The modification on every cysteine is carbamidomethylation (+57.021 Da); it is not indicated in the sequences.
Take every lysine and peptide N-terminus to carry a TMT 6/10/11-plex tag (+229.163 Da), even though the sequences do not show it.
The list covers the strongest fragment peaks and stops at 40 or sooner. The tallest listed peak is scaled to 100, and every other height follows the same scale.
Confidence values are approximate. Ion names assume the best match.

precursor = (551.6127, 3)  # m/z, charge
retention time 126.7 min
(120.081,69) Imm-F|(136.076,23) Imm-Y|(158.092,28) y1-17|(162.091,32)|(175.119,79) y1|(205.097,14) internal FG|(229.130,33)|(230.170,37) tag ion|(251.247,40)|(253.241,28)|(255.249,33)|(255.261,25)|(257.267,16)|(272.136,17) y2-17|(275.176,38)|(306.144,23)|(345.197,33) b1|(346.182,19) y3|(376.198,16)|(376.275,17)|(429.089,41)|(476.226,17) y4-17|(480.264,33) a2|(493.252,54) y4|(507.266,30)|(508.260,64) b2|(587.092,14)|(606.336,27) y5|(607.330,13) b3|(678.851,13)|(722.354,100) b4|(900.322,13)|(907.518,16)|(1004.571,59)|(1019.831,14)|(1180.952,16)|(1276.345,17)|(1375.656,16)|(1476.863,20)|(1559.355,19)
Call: DYVDPNNIFGNR
Conf.: 99%
PTMs: only the fixed ones
Formula: C70[13C]4H110N19[15N]O23
Mass error: +0.3 ppm
Bond coverage: 8 of 11
Observed mass: 1651.816 Da

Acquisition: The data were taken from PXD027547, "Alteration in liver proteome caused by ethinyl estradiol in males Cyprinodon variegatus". The biological material was derived from Cyprinodon variegatus. Recorded for this sample: run type: fraction series; material: liver; sex: male; TMT mix: 5 ethinyl estradiol 100 ng/L pools and 5 solvent control (DMSO) pools; time: 7 days exposure. Cleaved with trypsin. Note that the instrument was LTQ Orbitrap Elite.